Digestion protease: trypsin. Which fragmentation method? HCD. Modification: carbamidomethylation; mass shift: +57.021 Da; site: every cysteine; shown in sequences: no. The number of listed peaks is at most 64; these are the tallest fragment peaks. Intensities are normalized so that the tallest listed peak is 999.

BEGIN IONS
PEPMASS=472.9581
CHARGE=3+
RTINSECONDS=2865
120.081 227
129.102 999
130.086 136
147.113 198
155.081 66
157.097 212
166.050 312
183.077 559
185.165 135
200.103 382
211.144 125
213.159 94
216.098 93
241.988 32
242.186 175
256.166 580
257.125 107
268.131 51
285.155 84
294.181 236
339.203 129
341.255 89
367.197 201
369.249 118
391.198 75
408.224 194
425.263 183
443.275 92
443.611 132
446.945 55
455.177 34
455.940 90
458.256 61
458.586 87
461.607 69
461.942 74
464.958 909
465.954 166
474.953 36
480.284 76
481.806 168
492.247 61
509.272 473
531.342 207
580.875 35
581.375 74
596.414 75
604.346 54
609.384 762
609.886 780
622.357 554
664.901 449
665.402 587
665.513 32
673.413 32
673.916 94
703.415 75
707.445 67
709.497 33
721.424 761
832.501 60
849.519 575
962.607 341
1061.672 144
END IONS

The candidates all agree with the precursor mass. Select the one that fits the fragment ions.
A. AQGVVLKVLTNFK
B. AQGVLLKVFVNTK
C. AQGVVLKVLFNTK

A. Totals of matched b and y ions: 17 for A, 8 for B and 15 for C.

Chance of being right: 99%
Peaks accounted for:
y1	147.11
y2	294.18
y3	408.22
y4	509.27
y5	622.36
y6	721.42
y7	849.52
y7^2	425.26
y8	962.61
y8^2	481.81
y9	1061.67
y9^2	531.34
y10^2	580.88
y11^2	609.38
y12^2	673.41
b2	200.10
b3	257.13
y1-H2O	129.10
y1-NH3	130.09
y3-NH3	391.20
y4-NH3	492.25
y5-H2O	604.35
y6-H2O	703.42
y12-NH3^2	664.90
b2-NH3	183.08
int GV	157.10
int VL-CO	185.17
int VL	213.16
int TN	216.10
int LK	242.19
int GVV	256.17
int QGV	285.16
int VLK	341.26
int GVVL	369.25
immonium F	120.08
y11^2+i	609.89
y12-NH3^2+i	665.40